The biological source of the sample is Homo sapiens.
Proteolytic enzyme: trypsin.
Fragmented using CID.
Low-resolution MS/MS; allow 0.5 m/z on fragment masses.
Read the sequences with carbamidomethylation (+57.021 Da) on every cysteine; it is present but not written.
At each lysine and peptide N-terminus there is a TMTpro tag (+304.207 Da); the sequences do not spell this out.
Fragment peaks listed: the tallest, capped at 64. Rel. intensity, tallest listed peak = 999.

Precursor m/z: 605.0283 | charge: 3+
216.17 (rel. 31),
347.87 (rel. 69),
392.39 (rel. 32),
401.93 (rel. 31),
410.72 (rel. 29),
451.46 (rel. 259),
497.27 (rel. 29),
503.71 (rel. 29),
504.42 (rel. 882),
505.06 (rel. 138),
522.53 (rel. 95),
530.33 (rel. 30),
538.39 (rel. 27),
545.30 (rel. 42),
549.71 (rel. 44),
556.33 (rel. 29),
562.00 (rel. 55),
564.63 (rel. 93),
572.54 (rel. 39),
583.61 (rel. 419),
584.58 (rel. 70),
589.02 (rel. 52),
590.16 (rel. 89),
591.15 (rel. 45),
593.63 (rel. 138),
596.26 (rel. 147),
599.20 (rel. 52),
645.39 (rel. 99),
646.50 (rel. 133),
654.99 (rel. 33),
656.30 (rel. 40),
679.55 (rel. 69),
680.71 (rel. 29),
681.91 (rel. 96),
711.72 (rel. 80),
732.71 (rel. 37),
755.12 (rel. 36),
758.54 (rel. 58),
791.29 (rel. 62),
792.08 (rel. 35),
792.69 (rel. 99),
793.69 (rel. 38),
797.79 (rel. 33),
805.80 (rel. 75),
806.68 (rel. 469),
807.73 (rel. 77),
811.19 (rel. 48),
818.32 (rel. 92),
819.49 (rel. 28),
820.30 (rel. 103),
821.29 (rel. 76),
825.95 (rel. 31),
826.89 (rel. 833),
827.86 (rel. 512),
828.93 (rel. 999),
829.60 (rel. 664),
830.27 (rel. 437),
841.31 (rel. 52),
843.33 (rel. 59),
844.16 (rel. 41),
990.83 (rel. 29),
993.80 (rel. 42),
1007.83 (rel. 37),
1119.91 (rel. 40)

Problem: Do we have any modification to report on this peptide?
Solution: Negative.

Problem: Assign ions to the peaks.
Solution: 504.42 (y6++), 562.00 (y7++ +D), 654.99 (y9++ +SV), 711.72 (y10++ +I), 392.39 (b1 +S), 806.68 (b5), 820.30 (b10++), 451.46 (b6-H2O++), 807.73 (b5 M+1)

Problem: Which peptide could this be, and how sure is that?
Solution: SISVDLAESKR
How sure: almost certain

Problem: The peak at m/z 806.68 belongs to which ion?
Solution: The identity of the m/z 806.68 peak is b5: the first 5 residues (SISVD), charge 1+.

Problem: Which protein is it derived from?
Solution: Kinetochore-associated protein DSN1 homolog (DSN1, Q9H410), residues 123 to 133.

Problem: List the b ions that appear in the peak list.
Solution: b1, b5 and b10.